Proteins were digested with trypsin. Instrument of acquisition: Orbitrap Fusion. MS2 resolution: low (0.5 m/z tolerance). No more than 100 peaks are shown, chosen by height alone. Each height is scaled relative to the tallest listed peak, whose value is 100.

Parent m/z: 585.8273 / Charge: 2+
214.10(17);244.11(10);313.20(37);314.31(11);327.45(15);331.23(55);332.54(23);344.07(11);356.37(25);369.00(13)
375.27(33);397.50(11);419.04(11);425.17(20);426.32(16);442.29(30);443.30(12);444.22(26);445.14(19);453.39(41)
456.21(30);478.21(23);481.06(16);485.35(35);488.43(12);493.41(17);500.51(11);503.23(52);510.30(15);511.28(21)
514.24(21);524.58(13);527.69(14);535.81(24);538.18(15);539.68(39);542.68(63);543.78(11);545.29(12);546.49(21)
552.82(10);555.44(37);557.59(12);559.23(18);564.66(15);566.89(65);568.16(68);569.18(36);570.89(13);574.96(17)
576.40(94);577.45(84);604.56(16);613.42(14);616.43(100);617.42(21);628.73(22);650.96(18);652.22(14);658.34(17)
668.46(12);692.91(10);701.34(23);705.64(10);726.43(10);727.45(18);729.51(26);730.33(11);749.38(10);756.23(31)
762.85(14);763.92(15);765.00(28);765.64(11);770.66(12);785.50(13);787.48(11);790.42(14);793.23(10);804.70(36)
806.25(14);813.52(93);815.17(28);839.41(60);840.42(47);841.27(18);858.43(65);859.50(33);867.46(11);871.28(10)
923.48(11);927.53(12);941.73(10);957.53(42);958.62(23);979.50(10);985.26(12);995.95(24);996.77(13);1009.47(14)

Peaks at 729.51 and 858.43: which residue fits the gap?
gap=128.92; residue=glutamate (E); residue mass=129.04

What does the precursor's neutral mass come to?
By the relation M = (m/z − 1.00728) × 2, M is 1169.640 Da.

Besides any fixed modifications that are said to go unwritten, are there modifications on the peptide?
No modifications to list.

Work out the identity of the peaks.
y3 +AER 375.27, y4 +Q 503.23, y5 +L 616.43, y6 +I 729.51, y7 +E 858.43, y8 +V 957.53, b2 +VN 214.10, b3 +V 313.20, b4 +E 442.29, b5 +I 555.44, b6 +L 668.46, b8 +QA 867.46, b4-NH3 425.17, b9-NH3 979.50, b4 M+1 443.30, y5 M+1 617.42, y6 M+1 730.33, y7 M+1 859.50, y8 M+1 958.62

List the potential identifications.
VNVEILQAER (confident)

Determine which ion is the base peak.
mz=616.43; ion=y5; description=the last 5 residues (LQAER), charge 1+